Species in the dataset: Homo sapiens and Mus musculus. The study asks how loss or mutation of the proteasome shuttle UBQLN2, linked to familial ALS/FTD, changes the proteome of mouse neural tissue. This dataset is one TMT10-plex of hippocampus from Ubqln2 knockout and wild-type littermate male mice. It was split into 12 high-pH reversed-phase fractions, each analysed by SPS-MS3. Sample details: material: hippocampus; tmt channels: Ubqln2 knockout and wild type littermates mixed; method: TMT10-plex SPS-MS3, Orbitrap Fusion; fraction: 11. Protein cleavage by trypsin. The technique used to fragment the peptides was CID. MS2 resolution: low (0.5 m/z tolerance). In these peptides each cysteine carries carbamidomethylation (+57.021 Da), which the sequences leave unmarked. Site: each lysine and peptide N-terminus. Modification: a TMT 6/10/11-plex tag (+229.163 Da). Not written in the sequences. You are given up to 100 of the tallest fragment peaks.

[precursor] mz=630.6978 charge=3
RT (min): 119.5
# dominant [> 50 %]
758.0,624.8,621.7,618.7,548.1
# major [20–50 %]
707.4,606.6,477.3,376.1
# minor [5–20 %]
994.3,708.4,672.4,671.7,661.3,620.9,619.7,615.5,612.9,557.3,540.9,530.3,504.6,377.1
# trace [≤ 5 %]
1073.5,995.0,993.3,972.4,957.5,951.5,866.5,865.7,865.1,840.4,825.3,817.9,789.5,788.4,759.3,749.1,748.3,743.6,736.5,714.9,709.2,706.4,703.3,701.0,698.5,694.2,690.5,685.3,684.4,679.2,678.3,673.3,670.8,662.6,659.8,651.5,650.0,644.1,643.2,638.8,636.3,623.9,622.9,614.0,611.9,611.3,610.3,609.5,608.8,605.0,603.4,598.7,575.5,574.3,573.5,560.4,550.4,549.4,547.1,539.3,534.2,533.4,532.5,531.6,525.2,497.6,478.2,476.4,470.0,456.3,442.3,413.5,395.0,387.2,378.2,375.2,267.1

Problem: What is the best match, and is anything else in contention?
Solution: VIPQGADSTMLATK (0.99)

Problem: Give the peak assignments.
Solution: y1+ at 376.1 | y1+ iso1 at 377.1 | b2+ at 442.3 | y2+ at 477.3 | y2+ iso1 at 478.2 | y3-H2O+ at 530.3 | b9-H2O++ at 540.9 | y3+ or y8++ at 548.1 | b10++ at 615.5 | parent-H2O+++ at 624.8 | y4+ at 661.3 | b11++ at 671.7 | b12++ at 707.4 | b13++ at 758.0

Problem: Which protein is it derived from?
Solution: Nuclear pore complex protein Nup214 (Nup214, Q80U93, Mus musculus), residues 1066 to 1079.